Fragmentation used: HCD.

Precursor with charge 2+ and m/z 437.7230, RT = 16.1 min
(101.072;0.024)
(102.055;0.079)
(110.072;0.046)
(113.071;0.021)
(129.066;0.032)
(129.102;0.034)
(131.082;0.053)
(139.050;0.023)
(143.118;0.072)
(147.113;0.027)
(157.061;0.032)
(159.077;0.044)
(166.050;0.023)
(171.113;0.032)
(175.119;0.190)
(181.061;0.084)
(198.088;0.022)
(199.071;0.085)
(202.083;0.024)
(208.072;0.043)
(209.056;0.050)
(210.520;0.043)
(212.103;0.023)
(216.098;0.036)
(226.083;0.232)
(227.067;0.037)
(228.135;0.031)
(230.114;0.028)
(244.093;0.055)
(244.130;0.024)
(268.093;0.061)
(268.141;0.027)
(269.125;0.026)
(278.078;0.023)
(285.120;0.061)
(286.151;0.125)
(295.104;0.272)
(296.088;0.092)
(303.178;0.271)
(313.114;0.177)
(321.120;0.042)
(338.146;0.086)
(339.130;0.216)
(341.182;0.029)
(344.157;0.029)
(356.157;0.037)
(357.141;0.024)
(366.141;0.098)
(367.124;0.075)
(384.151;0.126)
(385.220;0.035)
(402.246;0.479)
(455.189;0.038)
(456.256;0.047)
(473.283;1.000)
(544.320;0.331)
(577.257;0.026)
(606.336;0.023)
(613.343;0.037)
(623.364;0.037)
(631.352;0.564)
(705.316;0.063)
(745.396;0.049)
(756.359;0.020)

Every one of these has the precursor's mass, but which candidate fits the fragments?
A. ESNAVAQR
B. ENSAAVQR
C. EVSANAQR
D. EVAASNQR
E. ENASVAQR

B: ENSAAVQR. The matched b and y ions number 5 for A, 8 for B, 3 for C, 3 for D and 6 for E.

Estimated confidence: 99%
Marked peaks:
- immonium Q, 101.072
- a1, 102.055
- int SA-CO, 131.082
- int AV-CO, 143.118
- int SA, 159.077
- int AV, 171.113
- y1, 175.119
- int NS, 202.083
- int SAA-H2O, 212.103
- a2, 216.098
- b2-H2O, 226.083
- b2-NH3, 227.067
- int VQ, 228.135
- int SAA, 230.114
- b2, 244.093
- y2-NH3, 286.151
- y2, 303.178
- b3-H2O, 313.114
- int NSAA, 344.157
- b4-H2O, 384.151
- y3-NH3, 385.220
- y3, 402.246
- b5-H2O, 455.189
- y4-NH3, 456.256
- y4, 473.283
- y5, 544.320
- y6-H2O, 613.343
- y6, 631.352
- y7, 745.396